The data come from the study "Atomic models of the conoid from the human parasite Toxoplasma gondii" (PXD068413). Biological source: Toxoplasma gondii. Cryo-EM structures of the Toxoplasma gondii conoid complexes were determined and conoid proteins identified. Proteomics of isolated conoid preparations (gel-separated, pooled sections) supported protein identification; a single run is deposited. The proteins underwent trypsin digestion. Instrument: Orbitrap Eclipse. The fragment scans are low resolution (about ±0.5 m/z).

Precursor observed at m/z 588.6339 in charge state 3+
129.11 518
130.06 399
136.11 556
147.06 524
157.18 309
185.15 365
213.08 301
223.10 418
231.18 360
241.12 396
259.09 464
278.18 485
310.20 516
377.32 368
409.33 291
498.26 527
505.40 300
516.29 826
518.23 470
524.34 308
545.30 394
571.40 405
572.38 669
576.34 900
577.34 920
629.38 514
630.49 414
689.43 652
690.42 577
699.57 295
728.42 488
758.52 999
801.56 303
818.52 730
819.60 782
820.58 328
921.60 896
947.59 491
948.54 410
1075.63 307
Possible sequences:
1. KNDGTISTEELAQVMK (0.99)
Theoretical neutral mass: 1762.8771 Da
Mass error: +1.6 ppm
Matched intensity: 35%
Bond coverage: 10 of 15
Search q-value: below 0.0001
Taxon: Toxoplasma gondii
Observed mass: 1762.880 Da
Annotation:
129.11	y1-H2O
147.06	y1
278.18	y2
377.32	y3
409.33	b8^2+
498.26	b5-H2O
505.40	y4
516.29	b5
576.34	y5
629.38	b6
689.43	y6
818.52	y7
947.59	y8